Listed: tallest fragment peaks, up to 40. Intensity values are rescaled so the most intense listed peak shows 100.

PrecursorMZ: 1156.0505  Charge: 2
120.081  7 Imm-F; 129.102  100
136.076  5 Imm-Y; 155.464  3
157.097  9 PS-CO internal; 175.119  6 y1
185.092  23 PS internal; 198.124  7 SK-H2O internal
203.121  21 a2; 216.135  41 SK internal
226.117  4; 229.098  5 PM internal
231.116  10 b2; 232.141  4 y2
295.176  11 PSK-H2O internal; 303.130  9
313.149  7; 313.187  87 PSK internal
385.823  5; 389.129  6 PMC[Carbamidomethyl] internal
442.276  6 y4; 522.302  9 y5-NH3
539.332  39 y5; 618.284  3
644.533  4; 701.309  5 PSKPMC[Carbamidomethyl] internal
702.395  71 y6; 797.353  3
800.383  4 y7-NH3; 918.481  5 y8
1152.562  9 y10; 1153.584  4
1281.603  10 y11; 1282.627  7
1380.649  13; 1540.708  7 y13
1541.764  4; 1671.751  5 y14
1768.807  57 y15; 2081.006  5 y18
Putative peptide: MVPSKPMC[Carbamidomethyl]VESFTDYPPLGR
Confidence: confident
Theoretical neutral mass: 2310.0847 Da
Error: +0.8 ppm
Intensity explained: 74%
Backbone bonds with an ion: 12 of 19
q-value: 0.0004
Precursor neutral mass: 2310.086 Da

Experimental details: The sample under study is from Aspergillus fumigatus CEA10. Conditions of this sample: strain: CEA10; extract: SDS buffer extract. Proteins were subjected to digestion with trypsin. Acquisition instrument: Q Exactive HF.